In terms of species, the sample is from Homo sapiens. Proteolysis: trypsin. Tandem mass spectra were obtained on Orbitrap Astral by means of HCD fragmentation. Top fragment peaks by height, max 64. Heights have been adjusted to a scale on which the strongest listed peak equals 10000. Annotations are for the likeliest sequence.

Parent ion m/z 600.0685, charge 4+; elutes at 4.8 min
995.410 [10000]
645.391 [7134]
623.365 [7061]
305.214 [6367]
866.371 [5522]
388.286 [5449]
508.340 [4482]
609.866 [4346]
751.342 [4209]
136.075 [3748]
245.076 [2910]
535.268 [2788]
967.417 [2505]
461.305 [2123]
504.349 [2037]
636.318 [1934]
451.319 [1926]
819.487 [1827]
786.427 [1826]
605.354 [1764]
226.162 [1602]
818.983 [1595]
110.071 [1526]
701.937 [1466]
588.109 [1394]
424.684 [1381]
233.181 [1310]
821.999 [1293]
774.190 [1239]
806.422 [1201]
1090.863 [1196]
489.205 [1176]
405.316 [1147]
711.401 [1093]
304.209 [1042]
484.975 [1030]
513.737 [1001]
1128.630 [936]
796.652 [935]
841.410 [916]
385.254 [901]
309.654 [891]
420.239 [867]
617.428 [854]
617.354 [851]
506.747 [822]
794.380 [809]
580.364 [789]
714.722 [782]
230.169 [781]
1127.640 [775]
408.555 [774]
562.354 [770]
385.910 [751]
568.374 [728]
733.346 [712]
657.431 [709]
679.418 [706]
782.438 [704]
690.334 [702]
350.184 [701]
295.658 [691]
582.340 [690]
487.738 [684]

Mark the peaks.
136.08 (imm. Y); 226.16 (y1^2); 245.08 (int(DE)); 305.21 (intact tag); 420.24 (b1); 451.32 (y1); 504.35 (int(AK[+304.2071])); 508.34 (y2); 535.27 (b2); 605.35 (y3-H2O); 609.87 (y5^2); 617.43 (int(IAK[+304.2071])); 623.37 (y3); 636.32 (b3); 645.39 (y6^2); 701.94 (y7^2); 711.40 (int(K[+304.2071]YD)); 733.35 (b4-H2O); 751.34 (b4); 782.44 (int(AK[+304.2071]YD)); 786.43 (y4); 806.42 (b9^2); 866.37 (b5); 967.42 (a6); 995.41 (b6)

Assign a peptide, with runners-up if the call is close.
[+304.2071]-DDTDDEIAK[+304.2071]YDGK[+304.2071]
Estimated confidence: firm
Close rivals: none

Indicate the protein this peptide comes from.
Calnexin (CANX, P27824), residues 91 to 103.